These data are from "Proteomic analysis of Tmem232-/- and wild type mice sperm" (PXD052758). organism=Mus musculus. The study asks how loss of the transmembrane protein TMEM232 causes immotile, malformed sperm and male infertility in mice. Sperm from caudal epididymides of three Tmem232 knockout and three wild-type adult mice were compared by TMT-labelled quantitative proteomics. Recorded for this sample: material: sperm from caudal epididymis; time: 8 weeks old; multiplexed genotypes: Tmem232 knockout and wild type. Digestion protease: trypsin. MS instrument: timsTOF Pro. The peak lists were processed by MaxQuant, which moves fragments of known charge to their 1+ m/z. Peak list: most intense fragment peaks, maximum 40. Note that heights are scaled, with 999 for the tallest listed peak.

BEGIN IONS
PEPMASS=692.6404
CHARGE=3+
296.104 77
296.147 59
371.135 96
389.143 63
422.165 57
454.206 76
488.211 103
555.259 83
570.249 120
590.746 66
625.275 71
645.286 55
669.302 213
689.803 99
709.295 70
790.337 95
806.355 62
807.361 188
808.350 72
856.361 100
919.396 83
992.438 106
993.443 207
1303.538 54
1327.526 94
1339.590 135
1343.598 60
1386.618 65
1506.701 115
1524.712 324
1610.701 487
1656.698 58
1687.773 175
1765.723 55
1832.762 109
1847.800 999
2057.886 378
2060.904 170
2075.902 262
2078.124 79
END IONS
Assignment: EVC(+57.02)YKEQFWHNTC(+57.02)FK, probability 99%
Modified residues: carbamidomethylation on C3 and carbamidomethylation on C13
Precursor error: -1.7 ppm
Share of listed intensity explained: 53%
Organism: Mus musculus
Peak labels:
454.206 y3
555.259 y4
669.302 y5
806.355 y6
992.438 y7
570.249 y8 2+
1524.712 y11
1687.773 y12
1847.800 y13
389.143 b3
488.211 y7-NH3 2+
625.275 y9-H2O 2+
689.803 y10-H2O 2+
1506.701 y11-H2O
371.135 b3-H2O
919.396 b7-H2O
1765.723 b13-NH3
2075.902 precursor